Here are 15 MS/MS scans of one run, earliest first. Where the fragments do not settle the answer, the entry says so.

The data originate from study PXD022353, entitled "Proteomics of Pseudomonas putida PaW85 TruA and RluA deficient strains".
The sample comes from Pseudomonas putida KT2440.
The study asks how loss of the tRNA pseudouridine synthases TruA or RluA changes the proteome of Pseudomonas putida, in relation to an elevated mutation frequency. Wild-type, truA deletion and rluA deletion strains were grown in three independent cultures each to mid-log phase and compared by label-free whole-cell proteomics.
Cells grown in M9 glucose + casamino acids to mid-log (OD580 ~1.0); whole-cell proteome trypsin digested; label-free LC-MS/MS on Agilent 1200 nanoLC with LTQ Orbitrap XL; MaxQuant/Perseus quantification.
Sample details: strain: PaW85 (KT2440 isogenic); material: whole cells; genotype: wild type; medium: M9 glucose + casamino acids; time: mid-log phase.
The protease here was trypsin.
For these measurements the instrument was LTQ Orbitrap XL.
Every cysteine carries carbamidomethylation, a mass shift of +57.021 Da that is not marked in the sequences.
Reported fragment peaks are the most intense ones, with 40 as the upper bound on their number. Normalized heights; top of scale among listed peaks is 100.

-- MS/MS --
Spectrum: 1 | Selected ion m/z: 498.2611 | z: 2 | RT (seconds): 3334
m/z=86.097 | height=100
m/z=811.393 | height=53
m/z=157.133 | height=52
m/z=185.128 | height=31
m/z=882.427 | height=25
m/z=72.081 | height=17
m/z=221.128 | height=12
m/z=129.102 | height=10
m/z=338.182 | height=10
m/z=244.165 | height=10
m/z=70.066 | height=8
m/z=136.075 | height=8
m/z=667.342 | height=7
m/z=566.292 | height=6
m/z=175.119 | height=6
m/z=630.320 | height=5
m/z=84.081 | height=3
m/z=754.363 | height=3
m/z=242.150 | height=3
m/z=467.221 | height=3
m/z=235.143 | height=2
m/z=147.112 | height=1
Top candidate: LAGSTVEYR (confident, 99%)
Modified residues: none | Cleavages seen: 8 of 8
Annotation:
  72.081 V immonium
  86.097 L/I immonium
  136.075 Y immonium
  157.133 a2
  175.119 y1
  185.128 b2
  242.150 b3
  338.182 y2
  467.221 y3
  566.292 y4
  667.342 y5
  754.363 y6
  811.393 y7
  882.427 y8

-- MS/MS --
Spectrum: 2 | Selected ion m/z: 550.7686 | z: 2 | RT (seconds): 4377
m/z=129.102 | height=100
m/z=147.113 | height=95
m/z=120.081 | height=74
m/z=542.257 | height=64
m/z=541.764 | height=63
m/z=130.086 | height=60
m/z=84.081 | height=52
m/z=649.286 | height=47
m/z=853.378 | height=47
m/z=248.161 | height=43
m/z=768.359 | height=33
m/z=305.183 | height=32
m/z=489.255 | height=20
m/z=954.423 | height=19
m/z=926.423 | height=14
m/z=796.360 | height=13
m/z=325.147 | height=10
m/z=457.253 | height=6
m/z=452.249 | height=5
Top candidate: RAGGFCFGTK (confident, 99%)
Modified residues: only the fixed ones | Cleavages seen: 5 of 9
Annotation:
  84.081 K-NH3 immonium
  120.081 F immonium
  129.102 y1-H2O
  130.086 y1-NH3
  147.113 y1
  248.161 y2
  305.183 y3
  325.147 b6 2+
  452.249 y4
  489.255 b5
  541.764 precursor-H2O 2+
  542.257 precursor-NH3 2+
  649.286 b6
  768.359 a7
  796.360 b7
  853.378 b8
  926.423 y9-H2O
  954.423 b9

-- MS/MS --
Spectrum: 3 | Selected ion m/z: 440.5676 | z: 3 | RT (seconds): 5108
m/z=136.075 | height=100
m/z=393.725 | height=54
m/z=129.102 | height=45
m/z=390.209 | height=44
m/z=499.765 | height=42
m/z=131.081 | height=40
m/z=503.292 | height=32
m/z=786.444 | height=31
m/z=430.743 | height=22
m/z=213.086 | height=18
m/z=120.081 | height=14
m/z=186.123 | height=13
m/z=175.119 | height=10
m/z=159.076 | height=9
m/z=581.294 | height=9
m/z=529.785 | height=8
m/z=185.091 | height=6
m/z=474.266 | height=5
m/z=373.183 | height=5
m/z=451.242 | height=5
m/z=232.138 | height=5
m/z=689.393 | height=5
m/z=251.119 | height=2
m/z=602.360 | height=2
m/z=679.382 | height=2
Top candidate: GKPFQCVIGTGR (confident, 99%)
Modified residues: only the fixed ones | Cleavages seen: 6 of 11
Annotation:
  120.081 F immonium
  175.119 y1
  186.123 b2
  232.138 y2
  373.183 y4-NH3
  390.209 y4
  503.292 y5
  602.360 y6

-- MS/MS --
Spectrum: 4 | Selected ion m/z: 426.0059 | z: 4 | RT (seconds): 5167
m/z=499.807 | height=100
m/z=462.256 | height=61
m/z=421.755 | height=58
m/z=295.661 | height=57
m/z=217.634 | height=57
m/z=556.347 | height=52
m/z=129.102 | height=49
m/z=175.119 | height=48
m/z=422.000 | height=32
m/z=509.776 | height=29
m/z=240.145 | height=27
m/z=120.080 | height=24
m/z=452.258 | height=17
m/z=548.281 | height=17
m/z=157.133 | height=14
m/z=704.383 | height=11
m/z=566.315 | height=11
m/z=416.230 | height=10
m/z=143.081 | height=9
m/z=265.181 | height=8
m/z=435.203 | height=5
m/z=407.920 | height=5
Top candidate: ARPHQLGVALEVVRR (fairly confident, 90%)
Modified residues: none | Cleavages seen: 5 of 14
Annotation:
  175.119 y1
  265.181 y4 2+
  295.661 b5 2+
  462.256 b4
  499.807 y9 2+
  556.347 y10 2+

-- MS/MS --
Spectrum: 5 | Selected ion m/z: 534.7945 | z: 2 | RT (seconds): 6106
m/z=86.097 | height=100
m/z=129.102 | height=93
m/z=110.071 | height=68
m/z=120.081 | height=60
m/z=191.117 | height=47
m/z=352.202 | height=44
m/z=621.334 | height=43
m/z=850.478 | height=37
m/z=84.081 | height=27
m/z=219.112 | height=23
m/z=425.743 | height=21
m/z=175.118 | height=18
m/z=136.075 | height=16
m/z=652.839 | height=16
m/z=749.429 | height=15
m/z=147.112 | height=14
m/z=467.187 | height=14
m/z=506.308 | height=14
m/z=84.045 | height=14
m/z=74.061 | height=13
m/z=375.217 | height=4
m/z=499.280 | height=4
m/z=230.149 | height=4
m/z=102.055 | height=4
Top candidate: AFTKDFLAR (confident, 99%)
Modified residues: none | Cleavages seen: 6 of 8
Annotation:
  74.061 T immonium
  84.081 K-NH3 immonium
  86.097 L/I immonium
  120.081 F immonium
  175.118 y1
  191.117 a2
  219.112 b2
  230.149 int(TK)
  375.217 y6 2+
  425.743 y7 2+
  499.280 y8 2+
  506.308 y4
  621.334 y5
  749.429 y6
  850.478 y7

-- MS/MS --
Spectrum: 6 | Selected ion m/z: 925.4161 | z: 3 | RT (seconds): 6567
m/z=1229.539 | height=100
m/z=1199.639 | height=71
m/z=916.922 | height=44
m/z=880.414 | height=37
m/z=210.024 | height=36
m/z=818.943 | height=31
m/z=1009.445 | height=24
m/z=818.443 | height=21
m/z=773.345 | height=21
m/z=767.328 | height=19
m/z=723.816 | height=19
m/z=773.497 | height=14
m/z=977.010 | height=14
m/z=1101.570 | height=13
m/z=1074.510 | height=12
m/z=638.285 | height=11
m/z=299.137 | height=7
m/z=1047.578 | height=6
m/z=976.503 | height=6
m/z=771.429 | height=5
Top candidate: HKLHICGNNPDCVGYEIEEGNYR (fairly confident, 90%)
Modified residues: only the fixed ones | Cleavages seen: 7 of 22
Annotation:
  638.285 y5
  723.816 b12 2+
  767.328 y6
  773.345 b13 2+
  880.414 y7
  1009.445 y8
  1074.510 b9
  1229.539 y10

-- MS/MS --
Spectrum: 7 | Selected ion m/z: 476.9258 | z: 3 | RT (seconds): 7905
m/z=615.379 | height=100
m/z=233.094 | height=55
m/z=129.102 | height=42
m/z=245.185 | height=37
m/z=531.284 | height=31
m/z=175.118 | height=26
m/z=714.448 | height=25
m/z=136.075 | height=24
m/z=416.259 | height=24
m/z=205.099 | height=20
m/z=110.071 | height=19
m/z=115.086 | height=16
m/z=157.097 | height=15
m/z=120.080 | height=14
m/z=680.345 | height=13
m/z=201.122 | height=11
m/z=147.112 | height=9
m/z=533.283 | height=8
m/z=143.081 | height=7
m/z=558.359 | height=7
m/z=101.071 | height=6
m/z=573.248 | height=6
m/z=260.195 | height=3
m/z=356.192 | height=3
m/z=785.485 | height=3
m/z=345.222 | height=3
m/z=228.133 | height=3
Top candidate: AALSDDAAVGGLQLK (confident, 99%)
Modified residues: none | Cleavages seen: 8 of 14
Annotation:
  101.071 Q immonium
  115.086 a2
  129.102 y1-H2O
  143.081 b2
  147.112 y1
  228.133 int(AVG)
  260.195 y2
  356.192 int(GGLQ)
  558.359 y5
  573.248 b6
  615.379 y6
  714.448 y7
  785.485 y8

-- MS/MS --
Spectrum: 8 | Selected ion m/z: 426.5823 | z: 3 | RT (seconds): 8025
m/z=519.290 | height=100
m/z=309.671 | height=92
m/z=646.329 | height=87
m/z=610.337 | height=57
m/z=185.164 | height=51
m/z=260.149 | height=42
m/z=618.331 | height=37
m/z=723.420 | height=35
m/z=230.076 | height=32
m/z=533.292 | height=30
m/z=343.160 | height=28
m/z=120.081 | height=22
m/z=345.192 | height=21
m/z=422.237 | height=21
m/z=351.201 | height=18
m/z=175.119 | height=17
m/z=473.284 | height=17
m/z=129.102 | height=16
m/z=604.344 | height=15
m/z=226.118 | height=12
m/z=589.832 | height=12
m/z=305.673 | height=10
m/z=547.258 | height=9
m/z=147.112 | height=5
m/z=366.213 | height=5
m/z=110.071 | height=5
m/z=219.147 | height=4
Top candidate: VLDNLLHNAIR (leaning, 70%) / VLDNLLHNALR (doubtful, 25%)
Mass alone cannot separate the I and L versions.
Annotation (first sequence):
  110.071 H immonium
  175.119 y1
  185.164 a2
  305.673 y5 2+
  343.160 int(LDN)
  473.284 y4
  533.292 y9 2+
  589.832 y10 2+
  610.337 y5
  723.420 y6
Looks chimeric with: AGDRFVIPAGFK [z=3] - y1 147.112, y3 351.201, y4 422.237, y5 519.290, b5 547.258, b6 646.329

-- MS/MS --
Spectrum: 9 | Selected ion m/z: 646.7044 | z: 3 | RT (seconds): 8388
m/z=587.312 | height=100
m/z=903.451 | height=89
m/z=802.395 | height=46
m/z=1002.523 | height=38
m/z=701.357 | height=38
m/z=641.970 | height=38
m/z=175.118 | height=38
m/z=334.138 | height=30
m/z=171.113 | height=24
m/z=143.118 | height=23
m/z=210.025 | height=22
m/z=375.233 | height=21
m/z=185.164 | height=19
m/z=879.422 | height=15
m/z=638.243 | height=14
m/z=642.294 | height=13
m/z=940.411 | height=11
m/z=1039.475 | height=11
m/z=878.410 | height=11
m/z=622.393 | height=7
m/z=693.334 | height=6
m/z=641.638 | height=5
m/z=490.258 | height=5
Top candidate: QKVGLLPTVVTTNPDISR (fairly confident, 90%)
Modified residues: none | Cleavages seen: 8 of 17
Annotation:
  143.118 int(GL-CO)
  171.113 int(GL)
  175.118 y1
  375.233 y3
  490.258 y4
  587.312 y5
  622.393 b6-NH3
  701.357 y6
  802.395 y7
  903.451 y8
  1002.523 y9

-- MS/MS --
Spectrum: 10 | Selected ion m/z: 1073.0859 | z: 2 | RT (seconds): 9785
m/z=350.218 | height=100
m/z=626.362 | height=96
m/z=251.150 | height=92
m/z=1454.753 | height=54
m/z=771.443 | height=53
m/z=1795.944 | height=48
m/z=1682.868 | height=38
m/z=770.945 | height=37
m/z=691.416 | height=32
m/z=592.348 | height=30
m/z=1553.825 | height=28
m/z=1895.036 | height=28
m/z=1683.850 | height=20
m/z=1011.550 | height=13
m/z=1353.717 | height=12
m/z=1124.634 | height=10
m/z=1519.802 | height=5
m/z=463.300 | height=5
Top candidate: LHVIEVTNDLGQSLPGSPIR (fairly confident, 90%)
Modified residues: none | Cleavages seen: 9 of 19
Annotation:
  251.150 b2
  350.218 b3
  463.300 b4
  592.348 b5
  626.362 y6
  691.416 b6
  1011.550 y10
  1124.634 y11
  1353.717 y13
  1454.753 y14
  1519.802 b14
  1553.825 y15
  1682.868 y16
  1795.944 y17
  1895.036 y18

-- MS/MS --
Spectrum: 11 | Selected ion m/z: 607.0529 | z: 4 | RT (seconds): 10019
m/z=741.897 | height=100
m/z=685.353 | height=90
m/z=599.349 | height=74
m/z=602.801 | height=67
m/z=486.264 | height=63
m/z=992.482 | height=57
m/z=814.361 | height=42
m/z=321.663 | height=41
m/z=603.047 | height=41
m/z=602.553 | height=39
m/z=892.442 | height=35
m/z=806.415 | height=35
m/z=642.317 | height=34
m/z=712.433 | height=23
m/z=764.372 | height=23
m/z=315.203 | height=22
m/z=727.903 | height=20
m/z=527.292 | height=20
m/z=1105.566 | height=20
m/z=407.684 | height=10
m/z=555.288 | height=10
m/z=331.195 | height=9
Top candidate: QRELLEELRDSLEGDSSHSPK (fairly confident, 90%)
Modified residues: none | Cleavages seen: 8 of 20
Annotation:
  321.663 y6 2+
  331.195 y3
  407.684 y8 2+
  527.292 b4
  555.288 y5
  602.553 precursor-H2O 4+
  602.801 precursor-NH3 4+
  603.047 precursor-NH3 4+ M+1
  642.317 y6
  685.353 b11 2+
  741.897 b12 2+
  764.372 y14 2+
  806.415 b13 2+
  814.361 y8
  892.442 b15 2+

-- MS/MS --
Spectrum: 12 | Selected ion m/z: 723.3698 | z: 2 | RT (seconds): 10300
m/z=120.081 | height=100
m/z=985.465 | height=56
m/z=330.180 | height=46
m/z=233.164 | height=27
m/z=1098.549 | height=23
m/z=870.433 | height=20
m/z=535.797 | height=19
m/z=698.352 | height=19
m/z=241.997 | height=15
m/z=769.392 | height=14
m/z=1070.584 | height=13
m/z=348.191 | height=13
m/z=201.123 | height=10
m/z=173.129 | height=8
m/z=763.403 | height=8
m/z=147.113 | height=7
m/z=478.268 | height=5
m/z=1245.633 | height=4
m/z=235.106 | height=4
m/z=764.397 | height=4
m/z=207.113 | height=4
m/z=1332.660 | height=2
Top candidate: LSFIDTAGYTMVK (confident, 99%)
Modified residues: none | Cleavages seen: 9 of 12
Annotation:
  120.081 F immonium
  147.113 y1
  173.129 a2
  201.123 b2
  207.113 int(SF-CO)
  235.106 int(SF)
  330.180 b3-H2O
  348.191 b3
  478.268 y4
  698.352 y6
  769.392 y7
  870.433 y8
  985.465 y9
  1098.549 y10
  1332.660 y12

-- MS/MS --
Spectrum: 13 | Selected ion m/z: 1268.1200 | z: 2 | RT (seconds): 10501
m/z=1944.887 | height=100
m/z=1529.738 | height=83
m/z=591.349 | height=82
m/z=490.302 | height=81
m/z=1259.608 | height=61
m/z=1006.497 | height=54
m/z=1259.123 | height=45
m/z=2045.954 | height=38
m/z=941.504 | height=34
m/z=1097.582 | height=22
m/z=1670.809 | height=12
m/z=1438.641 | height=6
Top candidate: IRNELSVEGVTSEDWGGDTPFVK (tentative, 60%)
Annotation:
  490.302 y4
  591.349 y5
  941.504 b8
  1006.497 y9
  1097.582 b10
  1259.123 precursor-H2O 2+
  1259.608 precursor-NH3 2+
  1438.641 y13
  1529.738 b14
  1944.887 b18
  2045.954 b19

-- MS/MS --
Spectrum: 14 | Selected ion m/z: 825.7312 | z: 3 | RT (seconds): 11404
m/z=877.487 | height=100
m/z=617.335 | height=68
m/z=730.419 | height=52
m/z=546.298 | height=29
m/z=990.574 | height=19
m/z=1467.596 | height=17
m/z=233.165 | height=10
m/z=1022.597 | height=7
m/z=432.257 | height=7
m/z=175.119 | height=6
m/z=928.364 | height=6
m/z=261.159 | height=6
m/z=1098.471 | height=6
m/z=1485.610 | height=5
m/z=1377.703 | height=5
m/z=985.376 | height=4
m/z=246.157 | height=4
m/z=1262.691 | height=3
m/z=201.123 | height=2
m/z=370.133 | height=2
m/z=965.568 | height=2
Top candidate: VTGDGDYGYGIDGGGTIFLANSVAR (fairly confident, 95%)
Modified residues: none | Cleavages seen: 13 of 24
Annotation:
  175.119 y1
  201.123 b2
  233.165 int(IF-CO)
  246.157 y2
  261.159 int(IF)
  432.257 y4
  546.298 y5
  617.335 y6
  730.419 y7
  877.487 y8
  928.364 b9
  985.376 b10
  990.574 y9
  1098.471 b11
  1262.691 y13
  1377.703 y14
  1467.596 b16-H2O
  1485.610 b16

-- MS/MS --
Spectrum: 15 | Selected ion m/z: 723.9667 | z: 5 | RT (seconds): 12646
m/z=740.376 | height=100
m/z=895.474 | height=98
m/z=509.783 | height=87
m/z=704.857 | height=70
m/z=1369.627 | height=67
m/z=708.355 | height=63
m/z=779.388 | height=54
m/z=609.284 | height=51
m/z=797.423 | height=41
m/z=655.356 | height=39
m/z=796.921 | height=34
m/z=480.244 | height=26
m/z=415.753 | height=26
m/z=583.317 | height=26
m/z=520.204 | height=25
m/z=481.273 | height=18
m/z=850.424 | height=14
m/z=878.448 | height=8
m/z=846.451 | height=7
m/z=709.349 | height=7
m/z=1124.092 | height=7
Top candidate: HRPVGLGIMGFQDALYLQHIPYGSDAAVEFADK (fairly confident, 90%)
Modified residues: none | Cleavages seen: 14 of 32
Annotation:
  415.753 b8 2+
  480.244 y4
  481.273 b9 2+
  509.783 b10 2+
  520.204 int(PYGSD)
  583.317 b11 2+
  609.284 y5
  704.857 b13 2+
  708.355 y6
  740.376 b14 2+
  779.388 y7
  796.921 b15 2+
  797.423 b15 2+ M+1
  850.424 y8
  878.448 b16 2+
  1124.092 b20 2+
  1369.627 y13